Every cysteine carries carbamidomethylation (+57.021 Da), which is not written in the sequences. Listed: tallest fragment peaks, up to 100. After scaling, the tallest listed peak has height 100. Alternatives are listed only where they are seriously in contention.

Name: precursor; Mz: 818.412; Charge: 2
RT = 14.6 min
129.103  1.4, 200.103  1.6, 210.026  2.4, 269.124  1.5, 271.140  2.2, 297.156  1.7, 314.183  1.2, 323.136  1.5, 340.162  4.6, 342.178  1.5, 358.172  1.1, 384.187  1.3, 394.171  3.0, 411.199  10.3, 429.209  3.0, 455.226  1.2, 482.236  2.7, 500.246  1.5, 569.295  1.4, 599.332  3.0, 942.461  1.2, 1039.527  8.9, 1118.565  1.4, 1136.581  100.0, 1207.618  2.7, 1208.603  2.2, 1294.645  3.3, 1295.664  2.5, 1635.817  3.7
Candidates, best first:
* GAAAASAPPSGAQPAAGGAR (0.90)
Modified residues: none
Chemical formula: C67H110N24O24
Protein match: Adhesion regulating molecule region protein, putative (ACA1_215980, L8GSN9)
Position in protein: 192-211
Species: Acanthamoeba castellanii
Observed mass: 1634.809 Da
Order not fixed by the main ion series: G1-A3, P9-Q13, P14-R20
Interpreted peaks: [(599.332, "y7+"), (1039.527, "y12+"), (1136.581, "y13+"), (1207.618, "y14+"), (1294.645, "y15+"), (200.103, "b3+"), (271.140, "b4+"), (342.178, "b5+"), (429.209, "b6+"), (500.246, "b7+"), (1118.565, "y13-H2O+"), (411.199, "b6-H2O+"), (482.236, "b7-H2O+"), (314.183, "a5+"), (1635.817, "precursor+"), (297.156, "int. AQP")]

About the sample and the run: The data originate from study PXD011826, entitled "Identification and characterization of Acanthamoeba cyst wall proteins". The sample derives from Acanthamoeba castellanii str. Neff. Cysts bead-beaten, cyst walls purified on Percoll gradient and membrane filtration, reduced, alkylated, trypsin or chymotrypsin digestion; C18 nanoUPLC, 2-40% ACN gradient 40 or 90 min, Q Exactive or Q Exactive HF, data-dependent. Recorded for this sample: strain: Neff; material: purified mature cyst walls. The protein sample was treated with trypsin for digestion.